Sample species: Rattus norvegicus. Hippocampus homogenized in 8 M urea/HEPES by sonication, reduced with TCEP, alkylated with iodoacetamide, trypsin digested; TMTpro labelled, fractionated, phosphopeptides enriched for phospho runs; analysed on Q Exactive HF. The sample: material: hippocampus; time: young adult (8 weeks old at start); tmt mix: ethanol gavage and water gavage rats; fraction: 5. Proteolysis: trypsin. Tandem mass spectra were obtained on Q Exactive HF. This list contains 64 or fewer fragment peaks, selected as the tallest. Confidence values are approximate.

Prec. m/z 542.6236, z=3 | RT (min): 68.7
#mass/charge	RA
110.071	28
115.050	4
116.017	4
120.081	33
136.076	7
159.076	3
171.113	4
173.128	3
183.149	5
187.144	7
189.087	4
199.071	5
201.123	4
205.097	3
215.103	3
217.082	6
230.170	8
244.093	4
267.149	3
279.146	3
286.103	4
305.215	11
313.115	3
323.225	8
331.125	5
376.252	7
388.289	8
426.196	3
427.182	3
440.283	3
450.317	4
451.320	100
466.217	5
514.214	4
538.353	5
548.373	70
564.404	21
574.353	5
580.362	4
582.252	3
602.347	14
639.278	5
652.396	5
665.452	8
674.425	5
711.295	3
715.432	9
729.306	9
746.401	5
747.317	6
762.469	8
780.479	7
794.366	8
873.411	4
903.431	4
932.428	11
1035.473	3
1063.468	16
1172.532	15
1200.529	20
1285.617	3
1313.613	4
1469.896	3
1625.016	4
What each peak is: 451.32 is y1 | 564.40 is y2 | 305.22 is intact tag | 729.31 is b7-H2O | 665.45 is y3 | 762.47 is y4-H2O | 780.48 is y4 | 747.32 is b7 | 331.13 is b3 | 244.09 is b2 | 514.21 is b5-NH3 | 313.12 is b3-H2O | 426.20 is b4-H2O | 427.18 is b4-NH3
Peptide call: QDSLSSEVDTLK[TMTpro]
Conf.: 99%
Error: +0.6 ppm | Matched intensity: 32% | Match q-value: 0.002 | Order not fixed by the main ion series: Q1-D2, L4-E7